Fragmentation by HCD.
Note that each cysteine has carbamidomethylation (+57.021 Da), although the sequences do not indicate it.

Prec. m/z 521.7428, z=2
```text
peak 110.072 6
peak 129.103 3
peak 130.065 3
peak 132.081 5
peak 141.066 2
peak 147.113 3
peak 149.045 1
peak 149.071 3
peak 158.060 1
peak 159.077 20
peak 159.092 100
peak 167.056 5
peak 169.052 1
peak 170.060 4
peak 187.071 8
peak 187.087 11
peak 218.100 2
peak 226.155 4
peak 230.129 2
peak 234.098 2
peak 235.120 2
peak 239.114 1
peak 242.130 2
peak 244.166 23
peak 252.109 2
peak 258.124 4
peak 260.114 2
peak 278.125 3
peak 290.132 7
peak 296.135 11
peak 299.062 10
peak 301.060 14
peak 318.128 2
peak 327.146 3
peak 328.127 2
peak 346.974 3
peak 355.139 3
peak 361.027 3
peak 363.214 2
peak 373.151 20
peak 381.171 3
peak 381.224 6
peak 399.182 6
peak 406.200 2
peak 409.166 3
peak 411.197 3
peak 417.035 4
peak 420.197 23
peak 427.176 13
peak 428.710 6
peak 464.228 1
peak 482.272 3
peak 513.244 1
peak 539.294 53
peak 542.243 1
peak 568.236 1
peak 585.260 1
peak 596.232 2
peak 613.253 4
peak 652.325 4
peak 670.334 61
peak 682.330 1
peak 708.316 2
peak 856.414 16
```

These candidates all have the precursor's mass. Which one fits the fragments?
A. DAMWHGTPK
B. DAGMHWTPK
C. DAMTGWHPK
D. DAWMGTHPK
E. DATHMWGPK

D.

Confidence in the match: 0.99
Assignments: 159.092 is immonium W, 670.334 is y6, 539.294 is y5, 420.197 is y7-NH3++, 244.166 is y2, 373.151 is b3, 159.077 is a2, 856.414 is y7, 427.176 is MGTH internal, 296.135 is GTH internal, 187.071 is b2, 290.132 is WM-CO internal, 428.710 is y7++, 381.224 is y3, 110.072 is immonium H, 226.155 is y2-H2O, 258.124 is AW internal, 652.325 is y6-H2O, 482.272 is y4, 355.139 is b3-H2O, 147.113 is y1, 129.103 is y1-H2O, 278.125 is GTH-H2O internal, 363.214 is y3-H2O, 318.128 is WM internal, 235.120 is HP internal, 230.129 is AW-CO internal, 239.114 is TH internal, 464.228 is y8++